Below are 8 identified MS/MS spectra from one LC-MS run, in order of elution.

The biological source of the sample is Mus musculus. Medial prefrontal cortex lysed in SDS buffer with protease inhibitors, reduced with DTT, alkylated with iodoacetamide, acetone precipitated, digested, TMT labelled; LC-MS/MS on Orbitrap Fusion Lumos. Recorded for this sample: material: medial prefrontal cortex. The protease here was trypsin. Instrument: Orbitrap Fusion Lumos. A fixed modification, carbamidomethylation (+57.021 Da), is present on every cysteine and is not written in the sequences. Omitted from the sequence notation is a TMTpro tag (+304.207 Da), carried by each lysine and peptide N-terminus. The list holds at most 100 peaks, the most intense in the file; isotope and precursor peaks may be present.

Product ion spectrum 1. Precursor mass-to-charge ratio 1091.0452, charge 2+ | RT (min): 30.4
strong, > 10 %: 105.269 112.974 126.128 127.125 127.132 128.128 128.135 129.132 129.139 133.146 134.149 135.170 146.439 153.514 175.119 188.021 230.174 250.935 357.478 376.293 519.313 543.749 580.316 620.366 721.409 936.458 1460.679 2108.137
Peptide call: VDTTPGNQQPGSDEYLR (prob. 90%)
PTMs: only the fixed ones; Backbone bonds with an ion: 6 of 16; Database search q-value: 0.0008; Order not shown by the fragments: V1-D2, P5-Q9, P10-D13, E14-L16
Labelled peaks:
- tag reporter, 128.135
- tag reporter, 127.125
- tag reporter, 127.132
- tag reporter, 128.128
- tag reporter, 129.139
- tag reporter, 134.149
- tag reporter, 129.132
- tag reporter, 126.128
- y13, 1460.679
- y8, 936.458
- y4, 580.316
- b2, 519.313
- y1, 175.119
- b4, 721.409
- b3, 620.366
- tag reporter, 133.146
- a1, 376.293

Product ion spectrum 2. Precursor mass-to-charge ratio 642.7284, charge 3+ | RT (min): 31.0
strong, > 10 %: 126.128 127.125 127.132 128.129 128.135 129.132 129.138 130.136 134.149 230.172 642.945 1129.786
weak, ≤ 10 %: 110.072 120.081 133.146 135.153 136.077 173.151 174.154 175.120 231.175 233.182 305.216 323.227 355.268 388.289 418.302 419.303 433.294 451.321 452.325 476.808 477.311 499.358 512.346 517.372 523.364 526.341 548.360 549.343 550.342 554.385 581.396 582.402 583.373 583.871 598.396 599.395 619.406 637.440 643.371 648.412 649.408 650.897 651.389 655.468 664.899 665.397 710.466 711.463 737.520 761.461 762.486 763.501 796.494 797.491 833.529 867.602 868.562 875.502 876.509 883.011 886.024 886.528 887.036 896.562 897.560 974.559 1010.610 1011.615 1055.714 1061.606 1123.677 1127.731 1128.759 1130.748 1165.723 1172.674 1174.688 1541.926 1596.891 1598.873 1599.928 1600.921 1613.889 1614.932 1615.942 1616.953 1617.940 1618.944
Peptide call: KQSVNYFK (prob. 99%)
PTMs: only the fixed ones; Backbone bonds with an ion: 7 of 7; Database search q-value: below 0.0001; Protein: Syndetin (Vps50, Q8CI71); Order not shown by the fragments: none
Labelled peaks:
- tag reporter, 128.129
- tag reporter, 127.132
- tag reporter, 127.125
- tag reporter, 128.135
- tag reporter, 129.138
- tag reporter, 129.132
- tag reporter, 134.149
- tag reporter, 126.128
- tag reporter, 130.136
- y1, 451.321
- whole tag, 305.216
- b5++, 583.373
- tag reporter, 133.146
- y2, 598.396
- y3, 761.461
- y4, 875.502
- y1 iso1, 452.325
- imm Y, 136.077
- b1, 737.520
- b5++ iso1, 583.871
- b3++, 476.808
- tag reporter, 135.153
- b6++, 664.899
- y2 iso1, 599.395
- imm F, 120.081
- y6, 1061.606
- b5, 1165.723
- y4 iso1, 876.509
- y5, 974.559
- b6++ iso1, 665.397
- b4++, 526.341
- b2++, 433.294

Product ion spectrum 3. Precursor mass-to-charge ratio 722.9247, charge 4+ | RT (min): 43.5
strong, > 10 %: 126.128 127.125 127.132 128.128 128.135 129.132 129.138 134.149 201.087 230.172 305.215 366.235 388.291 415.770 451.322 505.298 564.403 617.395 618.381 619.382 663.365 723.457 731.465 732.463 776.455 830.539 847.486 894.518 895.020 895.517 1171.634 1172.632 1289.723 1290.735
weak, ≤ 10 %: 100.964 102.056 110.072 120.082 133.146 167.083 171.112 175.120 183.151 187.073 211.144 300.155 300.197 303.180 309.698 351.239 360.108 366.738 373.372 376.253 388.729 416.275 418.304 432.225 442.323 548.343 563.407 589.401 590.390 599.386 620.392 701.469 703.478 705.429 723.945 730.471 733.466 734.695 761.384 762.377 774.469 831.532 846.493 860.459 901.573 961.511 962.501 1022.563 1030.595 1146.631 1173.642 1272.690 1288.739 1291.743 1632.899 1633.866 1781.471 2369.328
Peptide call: AELLVAEAPSKPITVTVEEQR (prob. 99%)
PTMs: only the fixed ones; Backbone bonds with an ion: 14 of 20; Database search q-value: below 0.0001; Protein: Basement membrane-specific heparan sulfate proteoglycan core protein (Hspg2, E9PZ16); Order not shown by the fragments: E7-A8, P9-K11, P12-I13, T16-E18
Labelled peaks:
- b4, 731.465
- b3, 618.381
- tag reporter, 127.125
- tag reporter, 128.128
- tag reporter, 134.149
- tag reporter, 126.128
- tag reporter, 129.138
- tag reporter, 129.132
- tag reporter, 127.132
- tag reporter, 128.135
- y10, 1171.634
- y13++ iso1, 895.020
- y13++, 894.518
- y15+++, 663.365
- b4 iso1, 732.463
- b2, 505.298
- y10 iso1, 1172.632
- whole tag, 305.215
- b5, 830.539
- int(AE), 201.087
- y13++ iso2, 895.517
- b3 iso1, 619.382
- int(PSK), 617.395
- y1, 175.120
- y8, 961.511
- y2, 303.180
- y6, 761.384
- b1, 376.253
- imm E, 102.056
- y7, 860.459
- int(PSK-H2O), 599.386
- int(PI), 211.144
- b6, 901.573
- int(VAE), 300.155
- tag reporter, 133.146
- a3, 590.390
- int(VA), 171.112
- y10 iso2, 1173.642
- int(PI-CO), 183.151
- b4 iso2, 733.466
- y3, 432.225

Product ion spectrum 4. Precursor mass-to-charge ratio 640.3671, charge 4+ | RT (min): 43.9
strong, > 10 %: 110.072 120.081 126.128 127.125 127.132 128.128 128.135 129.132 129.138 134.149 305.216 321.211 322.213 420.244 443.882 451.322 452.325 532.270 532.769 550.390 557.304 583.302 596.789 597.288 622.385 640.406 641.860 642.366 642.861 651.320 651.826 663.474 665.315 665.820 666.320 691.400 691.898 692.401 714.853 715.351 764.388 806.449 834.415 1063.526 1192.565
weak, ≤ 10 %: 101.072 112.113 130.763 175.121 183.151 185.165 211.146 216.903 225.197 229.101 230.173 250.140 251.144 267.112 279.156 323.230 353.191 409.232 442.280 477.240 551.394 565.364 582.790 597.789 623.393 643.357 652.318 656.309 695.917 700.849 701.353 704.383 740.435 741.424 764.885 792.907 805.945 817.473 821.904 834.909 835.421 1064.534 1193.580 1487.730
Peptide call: DHFLMDEHVVGTPLLVK (prob. 99%)
PTMs: only the fixed ones; Backbone bonds with an ion: 11 of 16; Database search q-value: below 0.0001; Protein: Semaphorin-4A (Sema4a, Q62178); Order not shown by the fragments: F3-L4, M5-D6, G11-L14
Labelled peaks:
- y1, 451.322
- tag reporter, 134.149
- tag reporter, 129.138
- tag reporter, 127.125
- tag reporter, 128.128
- tag reporter, 127.132
- b8++, 665.315
- b8++ iso1, 665.820
- tag reporter, 129.132
- imm H, 110.072
- tag reporter, 128.135
- y2, 550.390
- tag reporter, 126.128
- b7++, 596.789
- b9++, 714.853
- b7, 1192.565
- y3, 663.474
- b9++ iso1, 715.351
- b7++ iso1, 597.288
- b6, 1063.526
- b6++, 532.270
- imm F, 120.081
- b6++ iso1, 532.769
- y1 iso1, 452.325
- b8+++, 443.882
- b8++ iso2, 666.320
- b2, 557.304
- b12-H2O++, 834.415
- whole tag, 305.216
- b1, 420.244
- b10++, 764.388
- y2 iso1, 551.394
- int(PL-CO), 183.151
- b2++, 279.156
- b4++, 409.232
- b6 iso1, 1064.534
- int(PL), 211.146
- b12-H2O++ iso1, 834.909
- b7++ iso2, 597.789
- b10++ iso1, 764.885
- int(EH), 267.112
- b8-H2O++, 656.309

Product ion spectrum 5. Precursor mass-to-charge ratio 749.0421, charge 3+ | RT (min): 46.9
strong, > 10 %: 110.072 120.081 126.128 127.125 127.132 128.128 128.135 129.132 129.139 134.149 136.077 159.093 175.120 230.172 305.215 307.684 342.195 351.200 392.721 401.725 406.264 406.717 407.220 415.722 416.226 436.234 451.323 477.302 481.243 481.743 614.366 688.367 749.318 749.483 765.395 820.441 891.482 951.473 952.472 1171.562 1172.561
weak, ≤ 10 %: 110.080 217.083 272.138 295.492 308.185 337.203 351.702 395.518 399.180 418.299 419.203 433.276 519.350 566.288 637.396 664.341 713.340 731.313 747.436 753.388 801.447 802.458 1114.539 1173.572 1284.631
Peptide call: TAHSEMIGYWTVEFGGR (prob. 99%)
PTMs: only the fixed ones; Backbone bonds with an ion: 13 of 16; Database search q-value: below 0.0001; Protein: Protein NipSnap homolog 3B (Nipsnap3b, Q9CQE1); Order not shown by the fragments: V12-E13, F14-G16
Labelled peaks:
- tag reporter, 126.128
- imm H, 110.072
- tag reporter, 128.135
- tag reporter, 134.149
- tag reporter, 129.139
- tag reporter, 127.132
- tag reporter, 128.128
- tag reporter, 129.132
- tag reporter, 127.125
- b5++, 415.722
- b5-H2O++, 406.717
- b2, 477.302
- b3++, 307.684
- b4++, 351.200
- b4-H2O++, 342.195
- b5++ iso1, 416.226
- imm F, 120.081
- y1, 175.120
- y10 iso1, 1172.561
- b5-H2O++ iso1, 407.220
- b6++, 481.243
- y10, 1171.562
- imm Y, 136.077
- whole tag, 305.215
- y7, 765.395
- y8, 951.473
- y8 iso1, 952.472
- b6++ iso1, 481.743
- imm W, 159.093
- y4, 436.234
- b1, 406.264
- b3, 614.366
- y11, 1284.631
- b3++ iso1, 308.185
- y10 iso2, 1173.572
- b8++, 566.288
- b4++ iso1, 351.702
- y9, 1114.539
- y6, 664.341
- int(SE), 217.083
- y4-NH3, 419.203
- y3-NH3, 272.138

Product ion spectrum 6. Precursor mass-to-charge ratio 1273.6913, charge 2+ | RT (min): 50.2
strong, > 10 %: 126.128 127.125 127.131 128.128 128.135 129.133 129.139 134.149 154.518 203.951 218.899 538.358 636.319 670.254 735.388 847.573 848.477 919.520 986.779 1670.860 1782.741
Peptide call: SDEVIAVASMNYDPIVSK (prob. 90%)
PTMs: only the fixed ones; Backbone bonds with an ion: 6 of 17; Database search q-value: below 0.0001; Protein: Apoptosis-inducing factor 3 (Aifm3, Q3TY86); Order not shown by the fragments: S1-E3, V7-D13, P14-V16, S17-K18
Labelled peaks:
- tag reporter, 127.131
- tag reporter, 127.125
- tag reporter, 129.139
- tag reporter, 128.128
- tag reporter, 134.149
- tag reporter, 129.133
- tag reporter, 128.135
- y5, 847.573
- b4, 735.388
- b5, 848.477
- b6, 919.520
- b3, 636.319
- y2, 538.358
- tag reporter, 126.128

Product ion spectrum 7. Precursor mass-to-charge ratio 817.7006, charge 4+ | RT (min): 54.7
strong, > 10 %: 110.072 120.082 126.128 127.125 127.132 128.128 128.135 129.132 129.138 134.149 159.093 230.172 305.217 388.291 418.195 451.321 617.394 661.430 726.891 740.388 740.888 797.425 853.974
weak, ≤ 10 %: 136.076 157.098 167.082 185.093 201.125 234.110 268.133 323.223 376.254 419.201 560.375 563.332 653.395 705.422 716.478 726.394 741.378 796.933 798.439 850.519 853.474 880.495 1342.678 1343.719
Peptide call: AIAGVSGFGYDHLILNVEWAKPSTN (prob. 90%)
PTMs: only the fixed ones; Backbone bonds with an ion: 10 of 24; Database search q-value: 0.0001; Protein: Eukaryotic translation initiation factor 3 subunit G (Eif3g, Q9Z1D1); Order not shown by the fragments: I2-A3, S6-D11, L15-K21, P22-S23, T24-N25
Labelled peaks:
- tag reporter, 126.128
- tag reporter, 127.125
- tag reporter, 128.128
- tag reporter, 127.132
- tag reporter, 129.138
- tag reporter, 134.149
- tag reporter, 129.132
- tag reporter, 128.135
- whole tag, 305.217
- imm H, 110.072
- imm F, 120.082
- imm W, 159.093
- y4, 418.195
- b12++, 740.388
- b12++ iso1, 740.888
- b4, 617.394
- y2, 234.110
- b1, 376.254
- b11, 1342.678
- imm Y, 136.076
- b13++, 796.933
- b14++, 853.474
- b3, 560.375
- b5, 716.478
- y4 iso1, 419.201

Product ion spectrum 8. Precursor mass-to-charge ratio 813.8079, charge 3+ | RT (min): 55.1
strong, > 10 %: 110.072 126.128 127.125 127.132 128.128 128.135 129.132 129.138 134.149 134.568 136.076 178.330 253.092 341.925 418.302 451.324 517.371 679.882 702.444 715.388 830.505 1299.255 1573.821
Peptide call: LVGQQYLHDALGEFIK (prob. 90%)
PTMs: only the fixed ones; Backbone bonds with an ion: 7 of 15; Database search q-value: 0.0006; Protein: RAS protein activator like 2 (Rasal2, E9PW37); Order not shown by the fragments: G3-Q4, Y6-D9, L11-I15
Labelled peaks:
- tag reporter, 134.149
- tag reporter, 126.128
- tag reporter, 127.125
- tag reporter, 129.132
- tag reporter, 128.135
- tag reporter, 128.128
- tag reporter, 129.138
- tag reporter, 127.132
- imm H, 110.072
- b1, 418.302
- y1, 451.324
- b5, 830.505
- imm Y, 136.076
- b9++, 679.882
- b4, 702.444
- b2, 517.371
- b10++, 715.388